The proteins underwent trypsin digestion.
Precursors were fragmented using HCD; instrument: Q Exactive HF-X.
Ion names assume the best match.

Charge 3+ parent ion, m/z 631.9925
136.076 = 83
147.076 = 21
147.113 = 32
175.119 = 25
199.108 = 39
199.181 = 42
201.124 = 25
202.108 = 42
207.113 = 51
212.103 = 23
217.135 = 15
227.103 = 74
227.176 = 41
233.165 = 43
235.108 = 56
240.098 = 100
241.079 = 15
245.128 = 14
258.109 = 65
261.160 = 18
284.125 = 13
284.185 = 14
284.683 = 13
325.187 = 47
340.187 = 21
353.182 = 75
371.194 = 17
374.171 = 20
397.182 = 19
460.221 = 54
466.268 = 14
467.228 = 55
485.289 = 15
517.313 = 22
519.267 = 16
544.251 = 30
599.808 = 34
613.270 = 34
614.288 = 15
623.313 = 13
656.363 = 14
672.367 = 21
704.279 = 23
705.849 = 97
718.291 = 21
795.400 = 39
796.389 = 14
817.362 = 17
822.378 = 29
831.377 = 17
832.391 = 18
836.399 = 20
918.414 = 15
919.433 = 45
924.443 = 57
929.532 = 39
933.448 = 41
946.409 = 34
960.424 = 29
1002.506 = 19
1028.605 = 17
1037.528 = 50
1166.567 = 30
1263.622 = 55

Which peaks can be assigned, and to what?
y1 (175.12) | y4 (517.31) | y6 (795.40) | y7 (924.44) | y8 (1037.53) | y8²⁺ (519.27) | y9 (1166.57) | y10 (1263.62) | y11²⁺ (705.85) | b2 (258.11) | b3 (371.19) | y10-H2O²⁺ (623.31) | b2-H2O (240.10) | b3-H2O (353.18) | b4-H2O (466.27) | int. PEI (340.19) | int. FPE (374.17) | Imm-Y (136.08)

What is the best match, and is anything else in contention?
EQIIFPEIEYDKVDR
Confidence: 0.99

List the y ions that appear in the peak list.
y1, y4, y6, y7, y8, y9, y10 and y11.

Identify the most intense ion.
Identity of m/z 240.098: b2-H2O - the first 2 residues (EQ), charge 1+ after loss of water.

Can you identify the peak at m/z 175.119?
For m/z 175.119, the assignment is y1: the last residue (R), charge 1+.

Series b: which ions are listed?
b2 and b3.